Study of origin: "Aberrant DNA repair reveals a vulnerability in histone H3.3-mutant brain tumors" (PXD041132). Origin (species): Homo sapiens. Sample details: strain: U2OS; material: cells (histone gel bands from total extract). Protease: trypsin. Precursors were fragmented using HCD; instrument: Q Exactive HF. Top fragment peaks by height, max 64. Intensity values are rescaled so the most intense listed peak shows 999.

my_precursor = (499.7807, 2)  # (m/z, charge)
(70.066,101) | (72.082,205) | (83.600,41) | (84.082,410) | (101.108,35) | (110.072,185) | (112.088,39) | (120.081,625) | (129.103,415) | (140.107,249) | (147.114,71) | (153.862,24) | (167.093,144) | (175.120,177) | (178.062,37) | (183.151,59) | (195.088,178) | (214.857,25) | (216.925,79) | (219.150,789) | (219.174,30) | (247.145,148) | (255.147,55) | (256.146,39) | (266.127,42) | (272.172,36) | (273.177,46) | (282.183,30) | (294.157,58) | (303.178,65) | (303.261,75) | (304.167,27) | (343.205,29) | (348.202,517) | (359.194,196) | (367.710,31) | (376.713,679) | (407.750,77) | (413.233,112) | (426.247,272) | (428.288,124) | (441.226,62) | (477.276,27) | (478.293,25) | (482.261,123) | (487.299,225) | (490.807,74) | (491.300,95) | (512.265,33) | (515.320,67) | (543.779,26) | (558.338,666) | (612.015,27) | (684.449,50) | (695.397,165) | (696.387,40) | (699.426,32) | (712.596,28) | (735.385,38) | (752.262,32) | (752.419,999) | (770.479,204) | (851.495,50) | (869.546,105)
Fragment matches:
175.12 y1
303.18 y2
487.30 y3
558.34 y4
695.40 y5
348.20 y5++
752.42 y6
376.71 y6++
851.50 y7
426.25 y7++
247.15 b2
304.17 b3
441.23 b4
512.27 b5
696.39 b6
735.39 y6-NH3
219.15 a2
413.23 a4
167.09 int(GH-CO)
195.09 int(GH)
266.13 int(GHA)
294.16 int(VGH)
72.08 Imm-V
110.07 Imm-H
112.09 Imm-R-NH3
120.08 Imm-F
Proposed peptide: FVGHAK[Propionyl]QR
Chance of being right: 90%
Other possibilities: none
Mods: propionylation on K6 | Elemental formula: C45H71N15O11 | Monoisotopic mass: 997.5457 Da | Mass error: +1.1 ppm | Matched intensity: 67% | Bond coverage: 7 of 7 | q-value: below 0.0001 | Taxon: Homo sapiens